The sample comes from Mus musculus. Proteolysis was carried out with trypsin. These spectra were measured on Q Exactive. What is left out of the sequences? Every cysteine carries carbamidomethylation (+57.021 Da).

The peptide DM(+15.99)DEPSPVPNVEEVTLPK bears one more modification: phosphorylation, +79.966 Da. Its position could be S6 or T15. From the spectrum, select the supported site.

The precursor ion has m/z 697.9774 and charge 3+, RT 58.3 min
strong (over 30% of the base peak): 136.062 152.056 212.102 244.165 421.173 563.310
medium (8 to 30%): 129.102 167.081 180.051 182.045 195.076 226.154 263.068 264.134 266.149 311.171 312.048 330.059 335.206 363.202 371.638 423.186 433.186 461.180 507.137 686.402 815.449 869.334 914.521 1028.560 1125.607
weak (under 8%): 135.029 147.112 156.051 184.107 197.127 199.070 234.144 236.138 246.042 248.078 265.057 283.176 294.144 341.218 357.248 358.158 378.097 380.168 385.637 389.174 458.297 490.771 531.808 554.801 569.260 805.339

The peptide is DM(+15.99)DEPS(+79.97)PVPNVEEVTLPK; the site is S6. Ion evidence (y10^2 at 563.310, y8 at 914.521 and y10 at 1125.607) fits S6, not T15.

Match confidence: 0.99
Peak annotations:
m/z 129.102: y1-H2O
m/z 147.112: y1
m/z 199.070: b2-CH4SO
m/z 226.154: y2-H2O
m/z 244.165: y2
m/z 263.068: b2
m/z 311.171: int VPN
m/z 357.248: y3
m/z 358.158: int VEE
m/z 378.097: b3
m/z 458.297: y4
m/z 461.180: int PS(+79.97)PV
m/z 507.137: b4
m/z 554.801: y10-NH3^2
m/z 563.310: y10^2
m/z 686.402: y6
m/z 815.449: y7
m/z 869.334: b8-H3PO4
m/z 914.521: y8
m/z 1028.560: y9
m/z 1125.607: y10